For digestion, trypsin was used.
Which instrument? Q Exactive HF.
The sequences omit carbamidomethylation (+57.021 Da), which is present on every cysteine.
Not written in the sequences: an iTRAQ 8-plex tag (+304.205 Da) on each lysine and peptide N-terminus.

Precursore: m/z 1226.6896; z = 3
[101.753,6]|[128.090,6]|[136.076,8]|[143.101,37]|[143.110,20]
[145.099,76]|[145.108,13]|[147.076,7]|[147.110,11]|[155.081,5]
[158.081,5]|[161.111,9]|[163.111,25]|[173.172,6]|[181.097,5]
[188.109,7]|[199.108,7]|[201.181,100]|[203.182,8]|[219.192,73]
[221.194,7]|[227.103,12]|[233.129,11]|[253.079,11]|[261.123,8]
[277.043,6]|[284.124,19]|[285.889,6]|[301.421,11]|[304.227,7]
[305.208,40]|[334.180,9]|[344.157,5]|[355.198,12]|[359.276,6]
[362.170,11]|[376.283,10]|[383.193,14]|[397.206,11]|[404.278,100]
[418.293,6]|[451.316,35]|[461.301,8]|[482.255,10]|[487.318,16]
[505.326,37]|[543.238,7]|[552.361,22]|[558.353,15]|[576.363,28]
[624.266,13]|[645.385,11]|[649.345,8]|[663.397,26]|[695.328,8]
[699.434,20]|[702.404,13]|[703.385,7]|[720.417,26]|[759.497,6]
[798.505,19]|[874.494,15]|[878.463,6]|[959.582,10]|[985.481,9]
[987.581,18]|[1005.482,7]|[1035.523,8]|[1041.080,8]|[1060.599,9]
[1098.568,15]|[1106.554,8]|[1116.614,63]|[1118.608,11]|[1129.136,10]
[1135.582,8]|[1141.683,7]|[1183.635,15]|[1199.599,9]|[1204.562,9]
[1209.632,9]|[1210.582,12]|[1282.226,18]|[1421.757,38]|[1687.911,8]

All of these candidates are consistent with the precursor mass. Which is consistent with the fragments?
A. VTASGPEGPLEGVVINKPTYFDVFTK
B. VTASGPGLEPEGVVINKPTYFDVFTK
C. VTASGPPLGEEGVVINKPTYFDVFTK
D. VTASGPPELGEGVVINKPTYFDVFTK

B, sequence VTASGPGLEPEGVVINKPTYFDVFTK. b and y ions matched to peaks: 13 for A, 16 for B, 13 for C and 13 for D.

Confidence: 99%
Peaks accounted for: {"136.076": "imm(Y)", "284.124": "int(PEG)", "344.157": "int(PTY-H2O)", "362.170": "int(PTY)", "376.283": "a1", "383.193": "int(PEGV)", "397.206": "int(PGLE)", "404.278": "b1", "451.316": "y1", "487.318": "b2-H2O", "505.326": "b2", "552.361": "y2", "558.353": "b3-H2O", "576.363": "b3", "624.266": "int(PTYFD)", "645.385": "b4-H2O", "663.397": "b4", "699.434": "y3", "702.404": "b5-H2O", "720.417": "b5", "759.497": "int(VINK)", "798.505": "y4", "874.494": "b7", "959.582": "a8", "987.581": "b8", "1041.080": "y12²⁺", "1060.599": "y6", "1116.614": "b9", "1129.136": "b17²⁺", "1421.757": "y9"}